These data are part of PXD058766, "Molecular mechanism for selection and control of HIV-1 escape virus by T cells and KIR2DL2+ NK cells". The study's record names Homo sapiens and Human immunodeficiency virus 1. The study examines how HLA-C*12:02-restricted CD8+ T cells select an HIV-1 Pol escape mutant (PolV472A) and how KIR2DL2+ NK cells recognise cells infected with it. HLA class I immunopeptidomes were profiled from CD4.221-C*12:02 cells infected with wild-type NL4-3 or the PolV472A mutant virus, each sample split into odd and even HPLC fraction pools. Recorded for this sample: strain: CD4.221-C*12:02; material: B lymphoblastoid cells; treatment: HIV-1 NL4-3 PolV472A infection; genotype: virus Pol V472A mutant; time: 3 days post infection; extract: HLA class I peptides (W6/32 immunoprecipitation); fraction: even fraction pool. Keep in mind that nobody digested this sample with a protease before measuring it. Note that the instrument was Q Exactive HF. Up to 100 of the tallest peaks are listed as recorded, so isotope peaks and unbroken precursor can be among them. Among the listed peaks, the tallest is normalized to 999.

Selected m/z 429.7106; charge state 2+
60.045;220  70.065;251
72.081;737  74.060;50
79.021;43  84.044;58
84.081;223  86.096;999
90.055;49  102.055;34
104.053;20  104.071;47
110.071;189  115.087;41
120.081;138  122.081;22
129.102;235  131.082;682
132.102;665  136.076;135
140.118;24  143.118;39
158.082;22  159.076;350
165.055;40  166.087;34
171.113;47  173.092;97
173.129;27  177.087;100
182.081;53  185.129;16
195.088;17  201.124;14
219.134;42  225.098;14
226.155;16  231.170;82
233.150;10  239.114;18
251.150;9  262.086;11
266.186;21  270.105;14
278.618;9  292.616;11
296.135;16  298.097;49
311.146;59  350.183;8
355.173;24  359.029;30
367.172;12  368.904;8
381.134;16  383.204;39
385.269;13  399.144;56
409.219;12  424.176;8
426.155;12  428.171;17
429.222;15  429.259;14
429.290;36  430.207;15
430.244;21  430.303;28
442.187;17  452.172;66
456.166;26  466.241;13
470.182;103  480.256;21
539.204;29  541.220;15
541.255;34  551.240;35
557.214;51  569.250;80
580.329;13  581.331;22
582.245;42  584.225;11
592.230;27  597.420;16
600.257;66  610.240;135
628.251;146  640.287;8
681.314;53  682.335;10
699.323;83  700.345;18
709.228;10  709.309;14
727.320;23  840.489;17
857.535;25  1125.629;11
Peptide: SACGHTAVL, 98%
Modifications: none
Mass error: +0.1 ppm
Bonds covered: 6 of 8
Protein: Serine/threonine-protein phosphatase 6 regulatory ankyrin repeat subunit C (ANKRD52, Q8NB46)
Location: 762-770
Neutral mass: 857.407 Da
Annotated peaks:
60.05 → a1
72.08 → imm(V)
74.06 → imm(T)
86.10 → imm(L/I)
110.07 → imm(H)
131.08 → a2
132.10 → y1
143.12 → int AV-28
159.08 → b2
171.11 → int AV
173.09 → int TA
195.09 → int GH
231.17 → y2
239.11 → int HT
262.09 → b3
270.11 → b6-18(2+)
296.14 → int GHT
298.10 → int CGH
367.17 → int GHTA
399.14 → int CGHT
409.22 → int HTAV
428.17 → a5
456.17 → b5
539.20 → b6-18
557.21 → b6
600.26 → a7
610.24 → b7-18
628.25 → b7
682.34 → y7-18
699.32 → a8
700.35 → y7
709.31 → b8-18
727.32 → b8